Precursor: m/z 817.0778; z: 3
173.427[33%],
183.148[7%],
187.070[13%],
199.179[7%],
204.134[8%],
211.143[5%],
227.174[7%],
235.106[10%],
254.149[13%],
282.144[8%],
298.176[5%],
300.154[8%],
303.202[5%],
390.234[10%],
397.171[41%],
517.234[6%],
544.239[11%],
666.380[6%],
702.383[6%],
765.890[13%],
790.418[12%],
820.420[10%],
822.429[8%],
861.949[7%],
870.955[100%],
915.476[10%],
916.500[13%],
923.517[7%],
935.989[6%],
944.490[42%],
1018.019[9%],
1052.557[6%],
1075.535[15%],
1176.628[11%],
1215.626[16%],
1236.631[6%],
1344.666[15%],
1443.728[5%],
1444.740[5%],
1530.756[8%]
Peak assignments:
- y2, 204.13
- y3, 303.20
- y4, 390.23
- y6, 666.38
- y8, 923.52
- y9, 1052.56
- y10, 1215.63
- y11, 1344.67
- y12, 1443.73
- y13, 1530.76
- y13++, 765.89
- y14++, 822.43
- y15++, 870.96
- y16++, 944.49
- y17++, 1018.02
- y18++, 1075.54
- b2, 187.07
- b3, 300.15
- y15-H2O++, 861.95
- b3-H2O, 282.14
- b4-H2O, 397.17
- b5-H2O, 544.24
- internal-PL-CO, 183.15
- internal-PL, 211.14
- internal-PLS, 298.18
- y12 isotope, 1444.74
Top candidate: EGIDFFPLSVEYEEKLYSVGK
P(correct): 99%
Modifications: none
Elemental formula: C115H169N23O36
Precursor mass error: +0.6 ppm
Measured neutral mass: 2448.212 Da

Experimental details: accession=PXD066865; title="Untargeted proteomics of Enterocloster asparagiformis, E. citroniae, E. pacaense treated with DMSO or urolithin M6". Enzyme: trypsin. Data acquired on Orbitrap Fusion.